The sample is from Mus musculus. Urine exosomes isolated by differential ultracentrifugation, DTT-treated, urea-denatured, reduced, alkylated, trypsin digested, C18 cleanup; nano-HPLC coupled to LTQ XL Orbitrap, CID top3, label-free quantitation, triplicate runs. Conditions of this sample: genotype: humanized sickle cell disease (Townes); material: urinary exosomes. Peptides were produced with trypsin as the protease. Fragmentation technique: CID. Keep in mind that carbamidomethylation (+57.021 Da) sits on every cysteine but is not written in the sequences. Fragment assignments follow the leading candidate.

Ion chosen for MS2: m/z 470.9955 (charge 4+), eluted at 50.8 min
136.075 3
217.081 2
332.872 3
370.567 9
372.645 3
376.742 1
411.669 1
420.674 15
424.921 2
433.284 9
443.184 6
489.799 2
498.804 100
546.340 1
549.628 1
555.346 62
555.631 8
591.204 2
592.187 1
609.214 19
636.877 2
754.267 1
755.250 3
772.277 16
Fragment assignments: [(376.742, "y6++"), (433.284, "y7++ +I"), (498.804, "y8++ +M"), (332.872, "y8+++"), (555.346, "y9++ +I"), (370.567, "y9+++"), (636.877, "y10++ +Y"), (424.921, "y10+++"), (555.631, "y13+++ +YDN"), (217.081, "b2 +TD"), (609.214, "b5 +YDN"), (772.277, "b6 +Y"), (591.204, "b5-H2O"), (592.187, "b5-NH3"), (754.267, "b6-H2O"), (755.250, "b6-NH3"), (136.075, "Imm-Y")]
Proposed peptide: TDYDNYIMIHLINKK
Certainty: strong
PTMs: none
Intensity explained: 89%
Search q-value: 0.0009
Precursor neutral mass: 1879.953 Da